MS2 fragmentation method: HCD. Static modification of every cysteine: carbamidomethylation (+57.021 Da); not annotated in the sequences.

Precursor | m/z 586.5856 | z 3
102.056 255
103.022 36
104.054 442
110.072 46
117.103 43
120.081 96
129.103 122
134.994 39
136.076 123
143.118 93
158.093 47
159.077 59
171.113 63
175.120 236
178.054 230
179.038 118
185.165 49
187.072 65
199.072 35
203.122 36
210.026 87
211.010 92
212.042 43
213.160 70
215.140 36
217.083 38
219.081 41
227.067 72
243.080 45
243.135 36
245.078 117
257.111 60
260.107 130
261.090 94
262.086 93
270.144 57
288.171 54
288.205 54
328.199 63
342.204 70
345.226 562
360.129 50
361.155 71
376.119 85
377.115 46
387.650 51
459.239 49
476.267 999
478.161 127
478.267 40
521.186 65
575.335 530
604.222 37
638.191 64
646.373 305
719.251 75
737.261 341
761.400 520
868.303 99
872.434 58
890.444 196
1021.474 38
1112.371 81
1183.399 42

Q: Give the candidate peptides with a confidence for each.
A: VCTCTDMEDAVMGLR [very strong, 99%]

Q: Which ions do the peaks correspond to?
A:
175.120	y1
288.205	y2
345.226	y3
476.267	y4
575.335	y5
288.171	y5^2
646.373	y6
761.400	y7
890.444	y8
260.107	b2
361.155	b3
521.186	b4
737.261	b6
868.303	b7
1112.371	b9
158.093	y1-NH3
328.199	y3-NH3
459.239	y4-NH3
872.434	y8-H2O
604.222	b5-H2O
719.251	b6-H2O
143.118	int(AV-CO)
159.077	int(DA-CO)
171.113	int(AV)
187.072	int(DA)
199.072	int(TD-H2O)
217.083	int(TD)
227.067	int(ED-H2O)
243.080	int(ME-H2O)
245.078	int(ED)
261.090	int(ME)
262.086	int(CT)
376.119	int(DME)
377.115	int(CTD)
478.161	int(TCTD)
102.056	immonium E
104.054	immonium M